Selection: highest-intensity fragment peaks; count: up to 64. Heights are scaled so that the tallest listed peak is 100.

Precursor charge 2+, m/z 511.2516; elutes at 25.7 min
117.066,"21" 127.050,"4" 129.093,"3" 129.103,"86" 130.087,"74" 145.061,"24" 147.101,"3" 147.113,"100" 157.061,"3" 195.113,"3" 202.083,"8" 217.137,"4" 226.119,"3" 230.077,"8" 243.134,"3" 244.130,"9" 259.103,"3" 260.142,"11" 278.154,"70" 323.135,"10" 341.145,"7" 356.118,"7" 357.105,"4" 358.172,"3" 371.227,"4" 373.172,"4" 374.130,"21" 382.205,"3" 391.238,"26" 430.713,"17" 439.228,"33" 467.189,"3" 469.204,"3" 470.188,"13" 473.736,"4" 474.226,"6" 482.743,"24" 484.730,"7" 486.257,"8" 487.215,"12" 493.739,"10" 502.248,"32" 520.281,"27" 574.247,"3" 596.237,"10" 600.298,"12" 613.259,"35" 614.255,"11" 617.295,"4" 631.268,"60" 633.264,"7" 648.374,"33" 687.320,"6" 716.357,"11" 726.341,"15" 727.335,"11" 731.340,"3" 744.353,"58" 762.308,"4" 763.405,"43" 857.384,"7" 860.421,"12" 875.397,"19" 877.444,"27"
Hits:
* GSNDKEIMK | 0.99
Chemical formula: C41H72N12O16S
Theoretical neutral mass: 1020.4910 Da
Precursor mass error: -2.3 ppm
Bond coverage: 8 of 8
Protein: Tubulointerstitial nephritis antigen-like (TINAGL1, Q9GZM7)
Taxon: Homo sapiens
Neutral mass: 1020.489 Da
Order not fixed by the main ion series: none
Peak assignments: a2 at 117.07, b2-H2O at 127.05, y1-H2O at 129.10, y1-NH3 at 130.09, b2 at 145.06, y1 at 147.11, internal SN at 202.08, internal ND at 230.08, internal EI at 243.13, internal DK at 244.13, b3 at 259.10, y2-H2O at 260.14, y2 at 278.15, b4-H2O at 356.12, b4-NH3 at 357.11, internal NDK at 358.17, internal KEI at 371.23, internal DKE at 373.17, b4 at 374.13, y6++ at 382.21, y3 at 391.24, y7-NH3++ at 430.71, y7++ at 439.23, y8-H2O++ at 473.74, y8-NH3++ at 474.23, y8++ at 482.74, internal DKEI at 486.26, internal NDKE at 487.22, prec-H2O++ at 502.25, y4 at 520.28, b6-H2O at 613.26, b6 at 631.27, y5 at 648.37, a7 at 716.36, b7-H2O at 726.34, b7 at 744.35, y6 at 763.41, b8-H2O at 857.38, y7-NH3 at 860.42, b8 at 875.40, y7 at 877.44

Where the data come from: Species sampled: Homo sapiens. Fragmentation mode: HCD.